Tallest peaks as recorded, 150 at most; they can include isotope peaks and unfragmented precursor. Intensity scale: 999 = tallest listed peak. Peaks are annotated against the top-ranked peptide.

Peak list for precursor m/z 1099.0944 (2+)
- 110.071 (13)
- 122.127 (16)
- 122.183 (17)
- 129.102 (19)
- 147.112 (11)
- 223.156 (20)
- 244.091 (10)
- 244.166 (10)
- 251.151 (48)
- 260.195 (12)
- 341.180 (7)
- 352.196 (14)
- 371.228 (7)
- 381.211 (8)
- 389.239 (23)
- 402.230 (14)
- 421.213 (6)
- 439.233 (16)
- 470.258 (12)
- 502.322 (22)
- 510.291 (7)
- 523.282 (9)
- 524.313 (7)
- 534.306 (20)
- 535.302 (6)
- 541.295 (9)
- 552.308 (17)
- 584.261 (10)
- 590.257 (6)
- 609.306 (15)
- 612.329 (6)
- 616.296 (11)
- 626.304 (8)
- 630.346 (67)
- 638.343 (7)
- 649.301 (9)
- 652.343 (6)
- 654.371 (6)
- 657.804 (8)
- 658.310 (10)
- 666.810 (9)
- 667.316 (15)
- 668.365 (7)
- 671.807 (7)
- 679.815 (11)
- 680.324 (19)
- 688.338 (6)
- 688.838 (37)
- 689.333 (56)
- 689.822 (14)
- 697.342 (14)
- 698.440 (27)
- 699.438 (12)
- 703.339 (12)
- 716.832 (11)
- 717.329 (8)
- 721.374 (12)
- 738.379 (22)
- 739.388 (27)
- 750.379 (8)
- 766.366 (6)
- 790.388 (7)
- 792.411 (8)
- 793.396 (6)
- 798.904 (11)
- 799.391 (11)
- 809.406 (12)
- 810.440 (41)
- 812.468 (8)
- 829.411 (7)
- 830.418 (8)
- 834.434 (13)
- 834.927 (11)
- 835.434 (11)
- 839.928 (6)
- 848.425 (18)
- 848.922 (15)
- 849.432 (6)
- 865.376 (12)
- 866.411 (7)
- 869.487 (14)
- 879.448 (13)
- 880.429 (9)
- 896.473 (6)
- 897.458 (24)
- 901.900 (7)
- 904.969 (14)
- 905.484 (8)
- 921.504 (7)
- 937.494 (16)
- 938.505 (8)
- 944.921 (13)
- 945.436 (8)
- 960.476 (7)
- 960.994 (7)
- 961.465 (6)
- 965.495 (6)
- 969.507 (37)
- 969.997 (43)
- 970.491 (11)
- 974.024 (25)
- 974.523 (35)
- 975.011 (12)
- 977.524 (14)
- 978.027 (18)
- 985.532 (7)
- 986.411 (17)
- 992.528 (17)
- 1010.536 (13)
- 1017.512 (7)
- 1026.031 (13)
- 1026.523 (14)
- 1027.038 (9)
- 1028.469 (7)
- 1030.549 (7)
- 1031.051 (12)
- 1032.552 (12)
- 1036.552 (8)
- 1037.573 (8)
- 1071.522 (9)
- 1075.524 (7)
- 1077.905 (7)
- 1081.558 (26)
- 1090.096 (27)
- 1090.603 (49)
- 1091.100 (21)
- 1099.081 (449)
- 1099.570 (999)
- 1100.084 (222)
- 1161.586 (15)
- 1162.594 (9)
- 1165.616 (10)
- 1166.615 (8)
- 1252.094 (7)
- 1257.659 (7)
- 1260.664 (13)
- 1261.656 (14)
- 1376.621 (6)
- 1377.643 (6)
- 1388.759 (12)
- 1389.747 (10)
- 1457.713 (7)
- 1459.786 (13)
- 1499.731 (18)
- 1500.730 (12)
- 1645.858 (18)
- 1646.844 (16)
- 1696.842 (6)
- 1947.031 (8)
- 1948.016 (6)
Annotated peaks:
| m/z | ion |
|---|---|
| 147.112 | y1 +K |
| 260.195 | y2 +I |
| 389.239 | y3 +E |
| 502.322 | y4 +I |
| 698.440 | y6 +PV |
| 812.468 | y7 +N |
| 869.487 | y8 +G |
| 1032.552 | y9 +Y |
| 1161.586 | y10 +E |
| 1260.664 | y11 +V |
| 1388.759 | y12 +K |
| 1459.786 | y13 +A |
| 1645.858 | y15 +GE |
| 1947.031 | y18 +TSI |
| 974.024 | y18++ |
| 1030.549 | y19++ +L |
| 251.151 | b2 +HL |
| 352.196 | b3 +T |
| 439.233 | b4 +S |
| 552.308 | b5 +I |
| 738.379 | b7 +GE |
| 809.406 | b8 +A |
| 937.494 | b9 +K |
| 1036.552 | b10 +V |
| 1165.616 | b11 +E |
| 1499.731 | b14 +YGN |
| 750.379 | b14++ |
| 798.904 | b15++ +P |
| 848.425 | b16++ +V |
| 904.969 | b17++ +I |
| 969.507 | b18++ +E |
| 1026.031 | b19++ +I |
| 129.102 | y1-H2O |
| 371.228 | y3-H2O |
| 965.495 | y18-NH3++ |
| 421.213 | b4-H2O |
| 534.306 | b5-H2O |
| 790.388 | b15-NH3++ |
| 839.928 | b16-NH3++ |
| 896.473 | b17-NH3++ |
| 960.476 | b18-H2O++ |
| 960.994 | b18-NH3++ |
| 1017.512 | b19-NH3++ |
| 223.156 | a2 |
| 524.313 | a5 |
| 1090.096 | parent-H2O++ |
| 1090.603 | parent-NH3++ |
| 110.071 | imm. H |
| 699.438 | y6 13C |
| 848.922 | b16++ 13C |
| 938.505 | b9 13C |
| 974.523 | y18++ 13C |
| 1031.051 | y19++ 13C |
| 1091.100 | parent-NH3++ 13C |
| 1162.594 | y10 13C |
| 1166.615 | b11 13C |
| 1500.730 | b14 13C |
Proposed peptide: HLTSIGEAKVEYGNPVIEIK
Match confidence: confident, 99%
Other contenders: none close
Formula: C99H161N25O31
Calculated mass: 2196.1790 Da
Precursor mass error: -2.2 ppm
Share of listed intensity explained: 24%
Protein: Chaperone protein HtpG (Celly_0492, F0R9Z8)
Residues: 45-64
Species: Cellulophaga lytica

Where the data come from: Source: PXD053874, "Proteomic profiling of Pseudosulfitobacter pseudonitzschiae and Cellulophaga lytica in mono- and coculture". Species listed for the study: Cellulophaga lytica and Pseudosulfitobacter pseudonitzschiae. Conditions of this sample: material: cells from agar colonies; medium: RMAR agar (1.2% agar). Cleavage enzyme: trypsin. The spectra come from Orbitrap Exploris 480, and fragmentation was by HCD.